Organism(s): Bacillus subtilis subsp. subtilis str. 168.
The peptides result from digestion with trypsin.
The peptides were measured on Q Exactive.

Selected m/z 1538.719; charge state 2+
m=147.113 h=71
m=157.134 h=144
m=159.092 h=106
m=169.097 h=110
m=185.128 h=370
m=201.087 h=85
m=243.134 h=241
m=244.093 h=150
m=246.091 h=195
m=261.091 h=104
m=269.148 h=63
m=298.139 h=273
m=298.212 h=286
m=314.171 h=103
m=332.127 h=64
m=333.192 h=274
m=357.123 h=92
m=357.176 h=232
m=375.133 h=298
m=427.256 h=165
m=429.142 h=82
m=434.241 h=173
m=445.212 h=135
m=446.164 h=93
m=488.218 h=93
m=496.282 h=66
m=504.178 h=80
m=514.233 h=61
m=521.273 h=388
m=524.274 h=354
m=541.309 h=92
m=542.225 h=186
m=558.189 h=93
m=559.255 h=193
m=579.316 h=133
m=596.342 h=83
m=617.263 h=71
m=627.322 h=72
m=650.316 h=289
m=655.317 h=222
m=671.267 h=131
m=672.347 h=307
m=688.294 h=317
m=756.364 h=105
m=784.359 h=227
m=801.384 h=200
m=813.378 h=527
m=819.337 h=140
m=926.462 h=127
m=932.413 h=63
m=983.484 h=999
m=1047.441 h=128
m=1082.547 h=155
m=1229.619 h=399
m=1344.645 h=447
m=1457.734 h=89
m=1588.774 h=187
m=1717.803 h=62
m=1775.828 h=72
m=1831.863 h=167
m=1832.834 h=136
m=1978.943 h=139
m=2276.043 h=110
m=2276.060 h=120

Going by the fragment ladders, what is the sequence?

The precursor ion (m/z 1538.719, charge 2+) has a neutral mass of 3075.423 Da.

Reading the y ions from the C-terminus, with water plus a proton (19.018) as the start:
y1 147.113: +128.095 = K
y2 333.192: +186.079 = W
y3 434.241: +101.049 = T
y4 521.273: +87.032 = S
y5 650.316: +129.043 = E
y6 813.378: +163.062 = Y
y7 926.462: +113.084 = L/I
y8 983.484: +57.022 = G
y9 1082.547: +99.063 = V
y10 1229.619: +147.072 = F
y11 1344.645: +115.026 = D
y12 1457.734: +113.089 = L/I
y13 1588.774: +131.040 = M
y14 1717.803: +129.029 = E
y(n) 1831.863: +114.060 = possibly N, or G + G
y(n) 1978.943: +147.080 = F
y(n) 2276.060: +297.117 = a gap of unknown composition
The last y ion falls 800.37 short of MH+, which corresponds to a gap of unknown composition

With a proton (1.007) as the starting point, the b ladder from the N-terminus reads:
b2 185.128: +184.121 = a gap, perhaps A + L/I
b3 298.212: +113.084 = L/I
b4 427.256: +129.044 = E
b(n) 801.384: +374.128 = a gap of unknown composition

Result: (184.121 Da)LE(374.128 Da)(297.117 Da)F(114.060 Da)EMLDFVGLYESTWK, incomplete where a mass is shown. I and L are not distinguished.

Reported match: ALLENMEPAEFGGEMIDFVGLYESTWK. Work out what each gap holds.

AL accounts for the 184.121 gap (calc. 184.121).
NME accounts for the 374.128 gap (calc. 374.126).
PAE accounts for the 297.117 gap (calc. 297.132).
GG accounts for the 114.060 gap (calc. 114.043).
Calculated mass 3075.425 Da; observed 3075.423 Da.

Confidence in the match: 99%
Assignments: 983.484 y8, 813.378 y6, 1344.645 y11, 1229.619 y10, 521.273 y4, 185.128 b2, 524.274 b5-17, 375.133 int. ENM, 650.316 y5, 298.212 b3, 333.192 y2, 298.139 int. EPA, 243.134 int. LE, 357.176 int. LEN, 784.359 b7-17, 655.317 b6-17, 801.384 b7, 246.091 int. NM, 559.255 int. PAEFGG, 1588.774 y13, 434.241 y3, 1831.863 y16, 427.256 b4, 1082.547 y9, 244.093 int. EN, 157.134 a2, 1978.943 y17, 445.212 int. PAEF, 926.462 y7, 2276.060 y20, 169.097 int. PA, 159.092 imm W, 261.091 int. ME, 488.218 int. LENM, 357.123 int. ENM-18, 1457.734 y12, 201.087 int. AE, 504.178 int. ENME, 147.113 y1, 1717.803 y14